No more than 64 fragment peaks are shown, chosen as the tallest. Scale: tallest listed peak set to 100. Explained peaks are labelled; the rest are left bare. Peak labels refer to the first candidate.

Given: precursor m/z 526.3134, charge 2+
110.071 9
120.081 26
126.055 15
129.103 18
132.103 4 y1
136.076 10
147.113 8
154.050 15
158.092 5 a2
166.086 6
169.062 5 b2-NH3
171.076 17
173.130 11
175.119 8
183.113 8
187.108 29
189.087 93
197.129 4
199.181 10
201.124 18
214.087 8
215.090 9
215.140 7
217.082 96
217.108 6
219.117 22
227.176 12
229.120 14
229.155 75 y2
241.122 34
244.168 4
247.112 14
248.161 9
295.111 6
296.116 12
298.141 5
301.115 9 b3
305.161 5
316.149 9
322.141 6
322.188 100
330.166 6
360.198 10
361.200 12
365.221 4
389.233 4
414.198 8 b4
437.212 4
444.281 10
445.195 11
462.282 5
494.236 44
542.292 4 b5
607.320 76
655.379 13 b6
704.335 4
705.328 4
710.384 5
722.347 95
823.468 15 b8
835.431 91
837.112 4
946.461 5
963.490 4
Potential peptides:
- GQDIKIPAPI (prob. 80%)
Neutral mass: 1050.612 Da

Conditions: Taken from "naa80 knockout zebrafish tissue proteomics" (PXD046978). The sample comes from Danio rerio. Sample conditions: material: gut; genotype: wild type. Proteins were subjected to digestion with trypsin. Fragmentation by HCD; spectra measured on Orbitrap Exploris 480.